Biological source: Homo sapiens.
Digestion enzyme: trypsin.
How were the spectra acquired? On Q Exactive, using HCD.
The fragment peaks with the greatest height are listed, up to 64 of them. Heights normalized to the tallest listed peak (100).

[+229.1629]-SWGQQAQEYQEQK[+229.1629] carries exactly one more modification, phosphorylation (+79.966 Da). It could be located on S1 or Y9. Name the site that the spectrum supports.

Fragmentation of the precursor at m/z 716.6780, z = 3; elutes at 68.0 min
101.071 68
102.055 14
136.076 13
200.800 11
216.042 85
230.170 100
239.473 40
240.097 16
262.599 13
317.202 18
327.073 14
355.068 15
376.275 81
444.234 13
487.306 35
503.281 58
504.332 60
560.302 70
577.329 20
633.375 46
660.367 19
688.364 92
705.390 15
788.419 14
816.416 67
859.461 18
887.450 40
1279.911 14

It sits on Y9: [+229.1629]-SWGQQAQEY[+79.9663]QEQK[+229.1629]. A fit to b3 at 560.302, b4 at 688.364 and b5 at 816.416 is obtained with Y9 and not with S1.

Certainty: 0.99
Labelled peaks: {"imm. Q": 101.071, "imm. E": 102.055, "imm. Y": 136.076, "imm. Y(ph)": 216.042, "whole tag": 230.170, "b1": 317.202, "y1": 376.275, "y2-NH3": 487.306, "b2": 503.281, "y2": 504.332, "b3": 560.302, "y3": 633.375, "a4": 660.367, "b4": 688.364, "a5": 788.419, "b5": 816.416, "a6": 859.461, "b6": 887.450}